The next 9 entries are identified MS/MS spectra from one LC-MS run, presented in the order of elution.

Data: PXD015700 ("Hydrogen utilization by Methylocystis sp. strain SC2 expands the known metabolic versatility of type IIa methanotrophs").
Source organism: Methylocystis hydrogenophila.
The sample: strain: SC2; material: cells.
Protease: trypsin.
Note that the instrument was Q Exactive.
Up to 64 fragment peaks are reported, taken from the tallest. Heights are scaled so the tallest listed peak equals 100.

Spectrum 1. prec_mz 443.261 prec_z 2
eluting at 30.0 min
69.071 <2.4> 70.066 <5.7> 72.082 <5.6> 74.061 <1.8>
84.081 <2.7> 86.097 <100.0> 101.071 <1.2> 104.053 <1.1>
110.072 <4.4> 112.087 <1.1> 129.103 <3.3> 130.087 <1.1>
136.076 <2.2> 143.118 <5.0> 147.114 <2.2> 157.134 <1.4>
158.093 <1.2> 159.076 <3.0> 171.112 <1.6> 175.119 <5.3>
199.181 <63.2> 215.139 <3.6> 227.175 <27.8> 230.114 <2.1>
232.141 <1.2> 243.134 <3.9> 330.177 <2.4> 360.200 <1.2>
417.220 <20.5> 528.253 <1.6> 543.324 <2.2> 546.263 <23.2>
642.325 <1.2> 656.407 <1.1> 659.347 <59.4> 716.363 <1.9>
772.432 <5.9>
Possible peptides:
* IIIEGQGR (firm)
Peaks accounted for:
86.097: imm L/I
199.181: a2
659.347: y6
227.175: b2
546.263: y5
417.220: y4
772.432: y7
175.119: y1
243.134: internal-IE
215.139: internal-IE-28
330.177: y6^2+
528.253: y5-18
232.141: y2
158.093: y1-17
101.071: imm Q
360.200: y3
642.325: y6-17
112.087: imm R-17

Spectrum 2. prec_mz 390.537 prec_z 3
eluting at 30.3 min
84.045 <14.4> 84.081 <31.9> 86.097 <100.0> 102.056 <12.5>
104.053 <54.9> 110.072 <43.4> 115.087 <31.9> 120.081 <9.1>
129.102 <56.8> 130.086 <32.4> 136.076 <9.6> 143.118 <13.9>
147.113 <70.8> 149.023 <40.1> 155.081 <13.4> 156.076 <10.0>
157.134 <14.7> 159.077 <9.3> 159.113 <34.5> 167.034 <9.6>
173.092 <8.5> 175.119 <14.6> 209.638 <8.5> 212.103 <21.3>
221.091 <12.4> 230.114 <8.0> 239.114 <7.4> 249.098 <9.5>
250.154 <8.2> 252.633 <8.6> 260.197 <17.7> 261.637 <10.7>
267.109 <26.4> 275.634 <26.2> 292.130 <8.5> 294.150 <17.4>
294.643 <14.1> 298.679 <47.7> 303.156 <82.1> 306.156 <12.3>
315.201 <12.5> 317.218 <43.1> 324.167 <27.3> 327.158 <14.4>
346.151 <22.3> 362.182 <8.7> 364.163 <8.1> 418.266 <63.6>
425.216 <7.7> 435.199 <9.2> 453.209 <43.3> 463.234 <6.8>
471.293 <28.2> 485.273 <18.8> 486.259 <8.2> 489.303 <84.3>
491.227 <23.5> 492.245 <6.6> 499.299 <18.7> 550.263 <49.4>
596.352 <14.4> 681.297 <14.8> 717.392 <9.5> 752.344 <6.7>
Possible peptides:
* SVHEPMATGLK (firm)
Peaks accounted for:
86.097: imm L/I
489.303: y5
147.113: y1
418.266: y4
129.102: y1-18
104.053: imm M
550.263: b5
110.072: imm H
453.209: b4
317.218: y3
159.113: y3^2+
130.086: y1-17
84.081: imm K-17
471.293: y5-18
324.167: b3
267.109: internal-HE
275.634: b5^2+
346.151: internal-HEP-18
212.103: internal-ATG-18
260.197: y2
681.297: b6
84.045: imm E-18
155.081: internal-AT-18
102.056: imm E
306.156: b3-18
249.098: internal-HE-18
717.392: y7
159.077: internal-TG
435.199: b4-18
173.092: internal-AT
209.638: y4^2+
364.163: internal-HEP
230.114: internal-ATG
425.216: a4
239.114: internal-HE-28
752.344: b7

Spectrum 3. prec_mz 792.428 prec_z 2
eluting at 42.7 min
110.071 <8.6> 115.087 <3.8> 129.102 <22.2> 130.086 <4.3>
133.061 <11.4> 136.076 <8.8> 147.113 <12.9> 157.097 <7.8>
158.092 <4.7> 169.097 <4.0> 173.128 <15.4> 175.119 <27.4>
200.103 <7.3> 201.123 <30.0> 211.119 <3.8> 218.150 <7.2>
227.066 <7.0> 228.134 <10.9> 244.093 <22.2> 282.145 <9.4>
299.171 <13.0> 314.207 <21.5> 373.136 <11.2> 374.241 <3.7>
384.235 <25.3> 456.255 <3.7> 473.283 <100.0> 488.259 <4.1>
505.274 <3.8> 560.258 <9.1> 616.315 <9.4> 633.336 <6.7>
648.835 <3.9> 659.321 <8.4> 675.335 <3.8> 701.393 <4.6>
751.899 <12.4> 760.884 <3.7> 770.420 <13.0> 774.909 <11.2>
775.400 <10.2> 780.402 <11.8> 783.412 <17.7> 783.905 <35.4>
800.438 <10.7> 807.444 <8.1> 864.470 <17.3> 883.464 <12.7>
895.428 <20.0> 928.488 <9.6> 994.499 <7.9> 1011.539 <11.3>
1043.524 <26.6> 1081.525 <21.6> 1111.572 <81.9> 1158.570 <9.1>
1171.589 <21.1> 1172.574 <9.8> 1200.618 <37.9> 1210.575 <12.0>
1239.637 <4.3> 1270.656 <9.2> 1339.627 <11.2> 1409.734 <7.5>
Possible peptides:
* GVARPTTAEIDQGLR (firm)
Peaks accounted for:
473.283: y4
1111.572: b11
1200.618: y11
175.119: y1
384.235: b4
129.102: a2
244.093: internal-DQ
299.171: internal-QGL
883.464: b9
228.134: b3
157.097: b2
1409.734: b14
158.092: y1-17
701.393: y6
1239.637: b12
648.835: b13^2+
456.255: y4-17

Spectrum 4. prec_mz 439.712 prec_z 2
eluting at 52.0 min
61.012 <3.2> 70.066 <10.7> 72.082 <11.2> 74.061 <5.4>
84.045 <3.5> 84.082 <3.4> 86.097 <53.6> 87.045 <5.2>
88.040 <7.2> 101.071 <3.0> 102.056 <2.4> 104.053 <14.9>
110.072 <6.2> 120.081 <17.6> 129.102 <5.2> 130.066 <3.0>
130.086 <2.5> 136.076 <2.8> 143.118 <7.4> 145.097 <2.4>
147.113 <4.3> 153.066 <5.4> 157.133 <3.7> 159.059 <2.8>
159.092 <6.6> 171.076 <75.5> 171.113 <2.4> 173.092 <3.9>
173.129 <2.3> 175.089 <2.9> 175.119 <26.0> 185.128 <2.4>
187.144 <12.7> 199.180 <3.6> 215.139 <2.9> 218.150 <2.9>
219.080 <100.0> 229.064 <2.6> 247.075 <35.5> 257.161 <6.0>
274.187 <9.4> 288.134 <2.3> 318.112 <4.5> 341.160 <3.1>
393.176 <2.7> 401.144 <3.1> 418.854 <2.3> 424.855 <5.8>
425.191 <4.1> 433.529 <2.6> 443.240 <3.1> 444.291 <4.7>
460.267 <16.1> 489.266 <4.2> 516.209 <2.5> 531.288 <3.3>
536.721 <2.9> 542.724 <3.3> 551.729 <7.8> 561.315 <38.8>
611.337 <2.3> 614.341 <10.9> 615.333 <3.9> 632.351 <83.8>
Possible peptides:
* DMATWVR (firm)
Peaks accounted for:
219.080: a2
632.351: y5
561.315: y4
247.075: b2
175.119: y1
460.267: y3
104.053: imm M
72.082: imm V
614.341: y5-18
274.187: y2
88.040: a1
159.092: imm W
257.161: y2-17
74.061: imm T
318.112: b3
173.092: internal-AT
443.240: y3-17
229.064: b2-18
145.097: internal-AT-28
288.134: internal-TW

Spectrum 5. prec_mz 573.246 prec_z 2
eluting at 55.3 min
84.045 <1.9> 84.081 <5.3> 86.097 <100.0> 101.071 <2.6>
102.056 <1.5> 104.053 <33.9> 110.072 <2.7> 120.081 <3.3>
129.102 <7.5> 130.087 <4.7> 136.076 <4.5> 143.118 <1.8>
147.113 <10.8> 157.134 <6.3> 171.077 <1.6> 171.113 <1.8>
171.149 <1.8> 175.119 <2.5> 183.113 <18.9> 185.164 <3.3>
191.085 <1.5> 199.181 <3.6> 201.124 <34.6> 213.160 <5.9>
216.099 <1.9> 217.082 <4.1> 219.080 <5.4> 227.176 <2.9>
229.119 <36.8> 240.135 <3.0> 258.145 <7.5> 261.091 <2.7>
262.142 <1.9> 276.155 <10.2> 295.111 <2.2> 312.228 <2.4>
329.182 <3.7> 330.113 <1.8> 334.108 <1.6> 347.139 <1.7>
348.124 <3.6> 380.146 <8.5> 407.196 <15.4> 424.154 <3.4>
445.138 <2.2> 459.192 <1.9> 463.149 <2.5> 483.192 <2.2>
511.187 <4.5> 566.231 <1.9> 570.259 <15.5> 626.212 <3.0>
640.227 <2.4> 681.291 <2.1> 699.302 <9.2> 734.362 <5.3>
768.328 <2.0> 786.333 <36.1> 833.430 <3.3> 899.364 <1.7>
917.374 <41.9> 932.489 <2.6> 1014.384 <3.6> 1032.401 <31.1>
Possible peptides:
* LDMSEYMEK (firm)
Peaks accounted for:
86.097: imm L/I
917.374: y7
229.119: b2
786.333: y6
201.124: a2
104.053: imm M
1032.401: y8
570.259: y4
407.196: y3
147.113: y1
276.155: y2
699.302: y5
380.146: internal-SEY
129.102: y1-18
258.145: y2-18
219.080: internal-MS
84.081: imm K-17
130.087: y1-17
511.187: internal-MSEY
136.076: imm Y
217.082: internal-SE
1014.384: y8-18
348.124: internal-MSE
424.154: internal-EYM
261.091: internal-ME
463.149: internal-DMSE
295.111: internal-YM
681.291: y5-18
768.328: y6-18
84.045: imm E-18
459.192: y7^2+
330.113: internal-MSE-18
899.364: y7-18
334.108: internal-DMS
102.056: imm E
191.085: internal-MS-28

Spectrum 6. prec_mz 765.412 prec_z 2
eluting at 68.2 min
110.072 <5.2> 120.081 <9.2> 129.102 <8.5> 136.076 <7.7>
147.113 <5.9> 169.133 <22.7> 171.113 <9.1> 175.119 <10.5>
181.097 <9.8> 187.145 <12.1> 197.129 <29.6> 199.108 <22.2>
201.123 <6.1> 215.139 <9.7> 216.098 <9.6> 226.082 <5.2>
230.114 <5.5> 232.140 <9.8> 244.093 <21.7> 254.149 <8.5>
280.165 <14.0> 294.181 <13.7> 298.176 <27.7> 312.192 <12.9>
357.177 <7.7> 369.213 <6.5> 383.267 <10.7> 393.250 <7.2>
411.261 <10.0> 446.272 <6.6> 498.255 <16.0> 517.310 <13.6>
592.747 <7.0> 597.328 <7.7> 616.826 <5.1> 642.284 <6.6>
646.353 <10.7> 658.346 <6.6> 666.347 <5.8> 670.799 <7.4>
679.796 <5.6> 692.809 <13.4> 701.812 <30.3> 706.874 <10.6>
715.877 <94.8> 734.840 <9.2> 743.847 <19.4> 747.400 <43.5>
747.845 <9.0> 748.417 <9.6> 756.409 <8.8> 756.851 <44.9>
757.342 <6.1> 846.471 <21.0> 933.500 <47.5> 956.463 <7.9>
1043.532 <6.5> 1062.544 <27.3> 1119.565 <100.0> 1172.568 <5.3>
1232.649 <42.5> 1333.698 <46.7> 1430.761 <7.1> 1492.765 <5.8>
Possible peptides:
* VPTLGESVTEATIGR (firm)
Peaks accounted for:
1119.565: y11
715.877: y14^2+
933.500: y9
1333.698: y13
747.400: y7
1232.649: y12
197.129: b2
298.176: b3
1062.544: y10
169.133: a2
199.108: internal-PT
846.471: y8
498.255: internal-PTLGE
280.165: b3-18
294.181: internal-PTL-18
517.310: y5
312.192: internal-PTL
187.145: internal-TL-28
383.267: a4
646.353: y6
706.874: y14-18^2+
175.119: y1
411.261: b4
181.097: internal-PT-18
232.140: y2
215.139: internal-TL
171.113: internal-LG
756.409: precursor-18^2+
597.328: b6
393.250: b4-18
1430.761: y14
446.272: y4
658.346: y13-18^2+
369.213: internal-PTLG
201.123: internal-VT
666.347: b7-18
616.826: y12^2+

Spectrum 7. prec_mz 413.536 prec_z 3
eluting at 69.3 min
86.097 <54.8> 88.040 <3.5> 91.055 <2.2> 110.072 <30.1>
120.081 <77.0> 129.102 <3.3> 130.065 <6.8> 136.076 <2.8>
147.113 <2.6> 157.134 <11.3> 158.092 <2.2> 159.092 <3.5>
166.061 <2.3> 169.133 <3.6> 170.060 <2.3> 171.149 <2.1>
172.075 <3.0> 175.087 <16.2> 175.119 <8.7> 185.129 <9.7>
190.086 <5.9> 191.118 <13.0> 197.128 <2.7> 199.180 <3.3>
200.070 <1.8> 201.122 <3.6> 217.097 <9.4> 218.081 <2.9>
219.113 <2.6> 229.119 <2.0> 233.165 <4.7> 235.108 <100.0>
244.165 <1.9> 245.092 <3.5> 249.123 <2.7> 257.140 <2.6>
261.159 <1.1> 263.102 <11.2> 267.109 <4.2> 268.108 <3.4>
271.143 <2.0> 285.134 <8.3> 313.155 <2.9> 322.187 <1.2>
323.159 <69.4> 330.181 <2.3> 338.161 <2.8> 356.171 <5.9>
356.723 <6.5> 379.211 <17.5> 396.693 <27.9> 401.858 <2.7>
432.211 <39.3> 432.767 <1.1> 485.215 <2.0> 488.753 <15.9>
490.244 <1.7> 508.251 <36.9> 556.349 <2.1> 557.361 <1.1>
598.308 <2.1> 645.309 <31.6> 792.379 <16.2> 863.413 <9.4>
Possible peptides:
* DFIAFHEGFR (firm)
Peaks accounted for:
235.108: a2
120.081: imm F
323.159: y5^2+
86.097: imm L/I
432.211: y7^2+
508.251: y4
645.309: y5
110.072: imm H
396.693: y6^2+
379.211: y3
792.379: y6
488.753: y8^2+
191.118: internal-AF-28
157.134: internal-IA-28
263.102: b2
185.129: internal-IA
863.413: y7
175.119: y1
285.134: internal-FH
356.171: internal-AFH
233.165: internal-FI-28
267.109: internal-HE
245.092: b2-18
88.040: a1
219.113: internal-AF
257.140: internal-FH-28
158.092: y1-17
485.215: internal-AFHE
490.244: y4-18
322.187: y2
261.159: internal-FI

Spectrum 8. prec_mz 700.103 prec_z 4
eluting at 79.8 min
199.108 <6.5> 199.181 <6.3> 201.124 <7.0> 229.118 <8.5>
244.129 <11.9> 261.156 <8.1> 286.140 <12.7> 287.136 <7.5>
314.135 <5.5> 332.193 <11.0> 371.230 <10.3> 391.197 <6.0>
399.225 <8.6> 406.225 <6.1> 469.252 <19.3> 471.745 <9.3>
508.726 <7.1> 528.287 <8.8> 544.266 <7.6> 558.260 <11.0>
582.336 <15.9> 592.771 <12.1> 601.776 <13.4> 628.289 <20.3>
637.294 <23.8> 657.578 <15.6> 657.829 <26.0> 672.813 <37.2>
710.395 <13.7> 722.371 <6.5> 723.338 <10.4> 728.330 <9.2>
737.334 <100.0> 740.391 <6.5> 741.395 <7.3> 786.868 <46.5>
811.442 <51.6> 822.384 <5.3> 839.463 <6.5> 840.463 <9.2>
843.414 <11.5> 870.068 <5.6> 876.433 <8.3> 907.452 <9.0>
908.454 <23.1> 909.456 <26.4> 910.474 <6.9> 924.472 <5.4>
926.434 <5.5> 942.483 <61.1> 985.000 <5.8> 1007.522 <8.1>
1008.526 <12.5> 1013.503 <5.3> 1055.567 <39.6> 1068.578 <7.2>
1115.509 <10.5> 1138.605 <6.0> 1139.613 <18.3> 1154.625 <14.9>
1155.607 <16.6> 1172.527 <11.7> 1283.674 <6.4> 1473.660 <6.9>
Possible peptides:
* GIPTDIHHEEGVSAAEVIMTQLHAGGK (good)
Peaks accounted for:
942.483: y9
811.442: y8
1055.567: y10
657.829: y25^4+ isotope
469.252: y5
582.336: y6
657.578: y25^4+
1154.625: y11
710.395: y7
286.140: internal-EGV
244.129: y3-17
332.193: y4
471.745: y9^2+
528.287: y10^2+
876.433: y25^3+
261.156: y3
1283.674: y12
406.225: y8^2+
314.135: internal-PTD
924.472: y9-18
822.384: b16^2+

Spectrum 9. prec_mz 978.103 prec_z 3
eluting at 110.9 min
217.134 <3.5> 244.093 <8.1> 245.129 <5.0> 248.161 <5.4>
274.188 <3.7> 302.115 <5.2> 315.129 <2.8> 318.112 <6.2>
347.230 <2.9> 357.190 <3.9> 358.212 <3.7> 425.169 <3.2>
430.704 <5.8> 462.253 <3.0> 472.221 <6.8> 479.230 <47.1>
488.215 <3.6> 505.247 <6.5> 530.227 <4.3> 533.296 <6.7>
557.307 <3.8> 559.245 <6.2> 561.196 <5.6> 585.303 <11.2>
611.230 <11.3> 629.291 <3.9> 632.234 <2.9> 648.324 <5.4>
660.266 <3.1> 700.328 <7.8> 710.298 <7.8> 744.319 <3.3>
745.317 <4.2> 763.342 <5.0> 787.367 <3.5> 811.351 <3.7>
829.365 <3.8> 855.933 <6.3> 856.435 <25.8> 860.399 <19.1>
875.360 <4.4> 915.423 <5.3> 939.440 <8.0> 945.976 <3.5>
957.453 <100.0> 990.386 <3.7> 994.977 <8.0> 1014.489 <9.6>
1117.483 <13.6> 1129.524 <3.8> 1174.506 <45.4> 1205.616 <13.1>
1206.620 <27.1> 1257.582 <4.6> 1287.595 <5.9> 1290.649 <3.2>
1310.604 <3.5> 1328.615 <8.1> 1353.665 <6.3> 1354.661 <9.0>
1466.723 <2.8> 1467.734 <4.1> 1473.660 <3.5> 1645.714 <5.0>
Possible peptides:
* GLWDLDSQVDQAMDALGC[Carbamidomethyl]PPDDADVTK (firm)
Peaks accounted for:
957.453: y9
479.230: y9^2+
1174.506: y11
860.399: y8
1117.483: y10
611.230: internal-PPDDAD
585.303: b5
1014.489: b9
1328.615: b12
244.093: internal-DQ
939.440: y9-18
700.328: b6
472.221: b4
533.296: y5
559.245: y10^2+
318.112: internal-AMD
1287.595: y12
430.704: y8^2+
248.161: y2
648.324: y6
915.423: b8
302.115: internal-WD
1645.714: b15
763.342: y7
1257.582: b11
530.227: internal-WDLD
357.190: b3
1129.524: b10
557.307: a5
829.365: y16-18^2+
787.367: b7
1473.660: y14
1310.604: b12-18
425.169: internal-PPDD
462.253: y4
347.230: y3
315.129: internal-DQA